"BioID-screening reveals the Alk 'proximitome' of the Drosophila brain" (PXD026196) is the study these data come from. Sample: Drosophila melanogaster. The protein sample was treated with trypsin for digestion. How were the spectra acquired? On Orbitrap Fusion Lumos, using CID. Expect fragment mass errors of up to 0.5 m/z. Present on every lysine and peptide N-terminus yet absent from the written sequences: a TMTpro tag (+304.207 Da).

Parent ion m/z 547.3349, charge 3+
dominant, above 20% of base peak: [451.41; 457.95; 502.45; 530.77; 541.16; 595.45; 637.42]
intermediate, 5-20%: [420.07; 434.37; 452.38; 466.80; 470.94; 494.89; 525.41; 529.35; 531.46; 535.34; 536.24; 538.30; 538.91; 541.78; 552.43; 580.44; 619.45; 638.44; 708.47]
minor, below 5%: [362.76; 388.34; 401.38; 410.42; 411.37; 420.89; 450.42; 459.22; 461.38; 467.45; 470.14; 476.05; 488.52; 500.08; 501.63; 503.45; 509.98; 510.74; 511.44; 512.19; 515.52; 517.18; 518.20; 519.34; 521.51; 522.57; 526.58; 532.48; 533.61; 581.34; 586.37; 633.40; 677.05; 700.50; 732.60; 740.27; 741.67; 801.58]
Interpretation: AGISVSLAGEK
ID confidence: confident
Mass error: +1.6 ppm
Matched intensity: 56%
Backbone bonds with an ion: 6 of 10
From protein: RNA helicase (Rs1, Q7JQN4)
Protein positions: 500-510
Protein's organism: Drosophila melanogaster
Assignments:
451.41: y1
452.38: y1 13C
457.95: b7-H2O(2+)
466.80: b7(2+)
502.45: b8(2+)
530.77: b9(2+)
538.91: y8-H2O(2+)
580.44: y2
581.34: y2 13C
595.45: b10(2+)
633.40: b4
637.42: y3
638.44: y3 13C
708.47: y4
732.60: b5